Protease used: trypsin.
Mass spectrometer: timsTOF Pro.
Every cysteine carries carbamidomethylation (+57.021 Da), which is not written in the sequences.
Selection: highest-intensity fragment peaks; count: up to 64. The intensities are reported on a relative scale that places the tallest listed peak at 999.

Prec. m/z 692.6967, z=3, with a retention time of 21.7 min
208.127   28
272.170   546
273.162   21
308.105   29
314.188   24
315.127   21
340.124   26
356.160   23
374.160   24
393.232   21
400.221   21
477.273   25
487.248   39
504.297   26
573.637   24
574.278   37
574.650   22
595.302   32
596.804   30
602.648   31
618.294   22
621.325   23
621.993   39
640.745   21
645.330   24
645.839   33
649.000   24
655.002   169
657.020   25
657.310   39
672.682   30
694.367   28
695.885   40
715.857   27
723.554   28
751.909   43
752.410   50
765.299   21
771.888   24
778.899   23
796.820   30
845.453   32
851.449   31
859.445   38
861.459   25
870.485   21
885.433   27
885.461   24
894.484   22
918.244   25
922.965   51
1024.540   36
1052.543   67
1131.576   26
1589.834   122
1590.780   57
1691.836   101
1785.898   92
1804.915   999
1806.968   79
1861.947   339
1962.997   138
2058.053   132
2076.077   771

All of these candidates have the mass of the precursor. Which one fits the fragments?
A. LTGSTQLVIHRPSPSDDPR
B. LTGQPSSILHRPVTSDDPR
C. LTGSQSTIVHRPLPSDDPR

C = LTGSQSTIVHRPLPSDDPR. Matching the b and y ions to the spectrum gives 7 for A, 6 for B and 14 for C.

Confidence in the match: 99%
Peak identities:
ion	m/z
y2+	272.170
internal-VHR	393.232
b5+	487.248
b6+	574.278
y10++	595.302
y18+++	655.002
b7-H2O+	657.310
b13++	695.885
y13++	751.909
y13++ isotope	752.410
b16++	845.453
y15++	859.445
y17-NH3++	922.965
b10+	1024.540
y9+	1052.543
y14+	1589.834
b17+	1804.915
y17+	1861.947
y18+	1962.997
precursor+	2076.077